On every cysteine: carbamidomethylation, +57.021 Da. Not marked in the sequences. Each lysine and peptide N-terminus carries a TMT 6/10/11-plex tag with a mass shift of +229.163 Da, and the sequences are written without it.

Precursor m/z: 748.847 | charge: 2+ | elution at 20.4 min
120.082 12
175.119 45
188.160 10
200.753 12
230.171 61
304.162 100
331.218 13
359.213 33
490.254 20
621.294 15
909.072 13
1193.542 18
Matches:
1) EMMTQVEDER, 0.99
Theoretical neutral mass: 1495.6850 Da
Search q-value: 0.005
From protein: Myosin-11a isoform X1 (myh11a, A0A8M9QFE6)
Protein positions: 1860-1869
Organism: Danio rerio
Residues the ladder does not order: T4-D8
Ion assignments: 304.162 (y2), 230.171 (cleaved tag), 175.119 (y1), 359.213 (b1), 490.254 (b2), 1193.542 (b8), 621.294 (b3), 331.218 (a1)

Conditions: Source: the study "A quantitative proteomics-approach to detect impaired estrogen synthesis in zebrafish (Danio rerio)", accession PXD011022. organism=Danio rerio. Experimental condition: material: testis; time: 21 days exposure. Proteolytic enzyme: trypsin. Acquired on Q Exactive.